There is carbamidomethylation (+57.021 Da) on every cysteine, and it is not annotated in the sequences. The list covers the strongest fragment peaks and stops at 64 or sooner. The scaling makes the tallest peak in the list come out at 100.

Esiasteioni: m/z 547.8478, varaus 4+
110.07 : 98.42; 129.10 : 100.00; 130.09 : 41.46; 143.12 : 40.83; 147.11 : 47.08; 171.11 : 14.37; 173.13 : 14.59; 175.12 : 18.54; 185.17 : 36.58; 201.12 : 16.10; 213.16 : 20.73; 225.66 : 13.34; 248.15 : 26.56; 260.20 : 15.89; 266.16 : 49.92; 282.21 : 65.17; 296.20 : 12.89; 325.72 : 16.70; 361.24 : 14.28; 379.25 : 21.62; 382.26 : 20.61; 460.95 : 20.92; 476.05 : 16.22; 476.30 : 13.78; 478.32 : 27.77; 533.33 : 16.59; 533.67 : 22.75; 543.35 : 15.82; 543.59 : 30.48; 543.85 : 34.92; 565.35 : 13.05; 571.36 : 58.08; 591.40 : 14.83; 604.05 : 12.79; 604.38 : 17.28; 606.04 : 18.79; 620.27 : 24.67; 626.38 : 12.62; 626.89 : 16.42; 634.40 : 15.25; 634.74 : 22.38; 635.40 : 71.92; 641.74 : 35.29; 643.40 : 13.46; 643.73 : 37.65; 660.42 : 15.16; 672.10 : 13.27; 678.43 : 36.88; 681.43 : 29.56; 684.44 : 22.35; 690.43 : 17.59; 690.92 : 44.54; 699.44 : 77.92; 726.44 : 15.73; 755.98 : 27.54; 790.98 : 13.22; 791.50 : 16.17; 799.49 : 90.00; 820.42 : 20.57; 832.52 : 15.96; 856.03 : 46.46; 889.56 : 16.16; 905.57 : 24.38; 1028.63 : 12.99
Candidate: HKIVISIQKLKERQNLLK (prob. 0.99)
Mods: none; Elemental formula: C99H178N30O25; Calculated mass: 2187.3579 Da; Precursor error: +1.9 ppm; Share of listed intensity explained: 76%; From protein: Protein Smaug homolog 1 (SAMD4A, Q9UPU9); Neutral mass: 2187.362 Da
What each peak is:
110.07 : 98.42 imm H; 129.10 : 100.00 y1-H2O; 130.09 : 41.46 y1-NH3; 143.12 : 40.83 ?; 147.11 : 47.08 y1; 171.11 : 14.37 ?; 173.13 : 14.59 internal IS-CO; 175.12 : 18.54 ?; 185.17 : 36.58 internal IV-CO; 201.12 : 16.10 internal IS; 213.16 : 20.73 internal IV; 225.66 : 13.34 ?; 248.15 : 26.56 b2-H2O; 260.20 : 15.89 y2; 266.16 : 49.92 b2; 282.21 : 65.17 ?; 296.20 : 12.89 b5 2+; 325.72 : 16.70 ?; 361.24 : 14.28 b3-H2O; 379.25 : 21.62 b3; 382.26 : 20.61 ?; 460.95 : 20.92 ?; 476.05 : 16.22 ?; 476.30 : 13.78 ?; 478.32 : 27.77 b4; 533.33 : 16.59 y13 3+; 533.67 : 22.75 y13 3+ M+1; 543.35 : 15.82 prec-H2O 4+; 543.59 : 30.48 prec-NH3 4+; 543.85 : 34.92 prec-NH3 4+ M+1; 565.35 : 13.05 ?; 571.36 : 58.08 y9 2+; 591.40 : 14.83 b5; 604.05 : 12.79 y15 3+; 604.38 : 17.28 y15 3+ M+1; 606.04 : 18.79 b15 3+; 620.27 : 24.67 ?; 626.38 : 12.62 ?; 626.89 : 16.42 y10-NH3 2+; 634.40 : 15.25 ?; 634.74 : 22.38 ?; 635.40 : 71.92 y10 2+; 641.74 : 35.29 y16 3+; 643.40 : 13.46 ?; 643.73 : 37.65 b16 3+; 660.42 : 15.16 b6-H2O; 672.10 : 13.27 ?; 678.43 : 36.88 b6; 681.43 : 29.56 b17 3+; 684.44 : 22.35 y17 3+; 690.43 : 17.59 y11-H2O 2+; 690.92 : 44.54 y11-NH3 2+; 699.44 : 77.92 y11 2+; 726.44 : 15.73 ?; 755.98 : 27.54 y12 2+; 790.98 : 13.22 y13-NH3 2+; 791.50 : 16.17 ?; 799.49 : 90.00 y13 2+; 820.42 : 20.57 ?; 832.52 : 15.96 ?; 856.03 : 46.46 y14 2+; 889.56 : 16.16 ?; 905.57 : 24.38 y15 2+; 1028.63 : 12.99 y8

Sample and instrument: organism=Homo sapiens. Enzyme: trypsin. These are HCD spectra.